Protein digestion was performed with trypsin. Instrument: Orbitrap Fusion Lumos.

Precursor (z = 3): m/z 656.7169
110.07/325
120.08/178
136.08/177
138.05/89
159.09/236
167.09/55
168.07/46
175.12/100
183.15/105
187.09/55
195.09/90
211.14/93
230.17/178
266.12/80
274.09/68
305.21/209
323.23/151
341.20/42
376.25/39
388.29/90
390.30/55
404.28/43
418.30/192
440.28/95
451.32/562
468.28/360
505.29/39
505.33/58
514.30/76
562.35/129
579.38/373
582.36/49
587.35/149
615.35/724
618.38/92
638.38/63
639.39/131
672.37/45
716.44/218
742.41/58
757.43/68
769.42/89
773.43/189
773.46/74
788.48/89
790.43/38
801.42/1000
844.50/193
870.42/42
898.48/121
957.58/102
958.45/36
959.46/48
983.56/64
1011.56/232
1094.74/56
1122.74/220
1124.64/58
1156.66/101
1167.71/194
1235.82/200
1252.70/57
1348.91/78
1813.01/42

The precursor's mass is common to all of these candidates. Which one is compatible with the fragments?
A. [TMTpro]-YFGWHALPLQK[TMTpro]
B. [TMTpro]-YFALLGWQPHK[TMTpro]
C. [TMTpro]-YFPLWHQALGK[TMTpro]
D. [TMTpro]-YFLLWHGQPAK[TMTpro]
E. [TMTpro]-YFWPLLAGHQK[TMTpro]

E fits best. Matches (b and y ions) = 5 for A, 3 for B, 5 for C, 3 for D and 14 for E.

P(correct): 99%
Fragment assignments:
  451.32 y1+
  579.38 y2+
  716.44 y3+
  773.46 y4+
  844.50 y5+
  957.58 y6+
  1167.71 y8+
  468.28 b1+
  615.35 b2+
  801.42 b3+
  898.48 b4+
  1011.56 b5+
  1124.64 b6+
  1252.70 b8+
  562.35 y2-NH3+
  440.28 a1+
  587.35 a2+
  773.43 a3+
  983.56 a5+
  167.09 internal GH-CO
  183.15 internal PL-CO
  195.09 internal GH
  211.14 internal PL
  266.12 internal HQ
  110.07 imm H
  120.08 imm F
  136.08 imm Y
  159.09 imm W
  305.21 cleaved tag